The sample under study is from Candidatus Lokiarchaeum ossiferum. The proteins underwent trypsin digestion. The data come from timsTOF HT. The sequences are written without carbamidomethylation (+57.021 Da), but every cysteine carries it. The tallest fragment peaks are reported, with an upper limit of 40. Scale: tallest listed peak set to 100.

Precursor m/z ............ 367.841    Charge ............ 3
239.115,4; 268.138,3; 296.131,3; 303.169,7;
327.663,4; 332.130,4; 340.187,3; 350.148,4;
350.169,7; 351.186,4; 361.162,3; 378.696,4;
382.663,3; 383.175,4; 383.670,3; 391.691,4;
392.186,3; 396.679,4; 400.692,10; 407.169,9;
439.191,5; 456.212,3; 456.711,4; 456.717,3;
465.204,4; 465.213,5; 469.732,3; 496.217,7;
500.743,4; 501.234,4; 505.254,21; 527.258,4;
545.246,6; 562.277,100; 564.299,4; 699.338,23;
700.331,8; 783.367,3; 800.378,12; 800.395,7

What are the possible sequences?
TAETHGMAQR
Estimated probability: 0.99

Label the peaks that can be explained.
- 239.115: int TH
- 350.169: y6^2
- 391.691: y7-18^2
- 392.186: y7-17^2
- 400.692: y7^2
- 439.191: int AETH
- 456.212: y8-18^2
- 456.711: y8-18^2 isotope
- 456.717: y8-18^2 isotope
- 465.213: y8^2
- 505.254: y4
- 545.246: y5-17
- 562.277: y5
- 699.338: y6
- 783.367: y7-17
- 800.378: y7

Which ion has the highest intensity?
m/z 562.277 is y5: the last 5 residues (GMAQR), charge 1+.

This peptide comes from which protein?
Indolepyruvate oxidoreductase subunit IorB (NEF87_005011, A0ABY6HZF7), residues 38 to 47.